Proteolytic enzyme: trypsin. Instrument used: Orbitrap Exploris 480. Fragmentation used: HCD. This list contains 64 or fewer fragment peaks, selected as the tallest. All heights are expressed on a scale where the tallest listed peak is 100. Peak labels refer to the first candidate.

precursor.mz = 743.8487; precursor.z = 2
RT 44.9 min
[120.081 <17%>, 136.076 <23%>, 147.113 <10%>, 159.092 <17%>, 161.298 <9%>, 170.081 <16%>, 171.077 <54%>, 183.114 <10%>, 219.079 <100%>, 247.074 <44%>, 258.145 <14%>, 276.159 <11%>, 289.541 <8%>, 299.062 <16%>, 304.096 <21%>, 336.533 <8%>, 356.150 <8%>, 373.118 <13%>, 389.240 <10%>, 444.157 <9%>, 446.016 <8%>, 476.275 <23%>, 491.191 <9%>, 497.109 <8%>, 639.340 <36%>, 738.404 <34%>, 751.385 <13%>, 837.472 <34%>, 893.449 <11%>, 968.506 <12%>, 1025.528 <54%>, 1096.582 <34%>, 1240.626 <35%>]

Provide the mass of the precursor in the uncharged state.
A neutral mass of 1485.683 Da follows from (m/z − 1.00728) × 2.

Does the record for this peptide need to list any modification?
None.

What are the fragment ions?
y1 (147.113) | y2 (276.159) | y3 (389.240) | y4 (476.275) | y5 (639.340) | y6 (738.404) | y7 (837.472) | y8 (968.506) | y9 (1025.528) | y10 (1096.582) | y12 (1240.626) | b2 (247.074) | b3 (304.096) | y2-H2O (258.145) | b4-H2O (373.118) | b5-H2O (444.157) | a2 (219.079) | imm. Y (136.076)

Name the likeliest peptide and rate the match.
{"DMGSAGMVVYSIEK": "99%"}

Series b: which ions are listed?
b2 and b3.

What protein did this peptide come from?
Cadherin-related family member 2 (CDHR2, Q9BYE9), residues 152 to 165.

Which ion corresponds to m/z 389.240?
You are looking at y3 at m/z 389.240, which corresponds to the last 3 residues (IEK), charge 1+.

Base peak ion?
The peak at m/z 219.079 comes from a2, that is, the first 2 residues (DM), charge 1+, minus CO.